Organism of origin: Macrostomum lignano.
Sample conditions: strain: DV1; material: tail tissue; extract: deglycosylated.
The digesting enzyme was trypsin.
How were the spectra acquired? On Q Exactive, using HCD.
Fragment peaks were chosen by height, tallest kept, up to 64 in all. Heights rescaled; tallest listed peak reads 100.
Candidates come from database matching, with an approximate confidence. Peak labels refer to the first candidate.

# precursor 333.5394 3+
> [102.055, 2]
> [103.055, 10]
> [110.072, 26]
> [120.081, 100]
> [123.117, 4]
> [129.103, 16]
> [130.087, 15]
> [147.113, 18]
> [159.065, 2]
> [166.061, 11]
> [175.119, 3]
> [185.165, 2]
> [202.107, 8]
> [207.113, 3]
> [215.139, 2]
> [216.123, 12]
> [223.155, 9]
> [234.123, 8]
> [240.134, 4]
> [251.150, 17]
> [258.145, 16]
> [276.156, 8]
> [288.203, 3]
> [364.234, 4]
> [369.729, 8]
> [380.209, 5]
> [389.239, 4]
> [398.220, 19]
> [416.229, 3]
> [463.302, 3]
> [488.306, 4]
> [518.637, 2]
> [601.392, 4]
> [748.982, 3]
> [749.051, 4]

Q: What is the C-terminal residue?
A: K (lysine).

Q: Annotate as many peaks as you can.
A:
mz,ion
147.113,y1
276.156,y2
389.239,y3
488.306,y4
601.392,y5
369.729,y6(2+)
398.220,b3
129.103,y1-H2O
130.087,y1-NH3
258.145,y2-H2O
380.209,b3-H2O
223.155,internal IH-CO
251.150,internal IH
364.234,internal IHL
463.302,internal IHLV
102.055,imm E
110.072,imm H
120.081,imm F

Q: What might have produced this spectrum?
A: FIHLVLEK (firm, 99%)

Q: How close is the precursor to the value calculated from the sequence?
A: Taking 333.5393 as the calculated m/z, the error equals +0.3 ppm.

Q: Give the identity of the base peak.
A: m/z 120.081 represents imm F, namely the immonium ion of phenylalanine.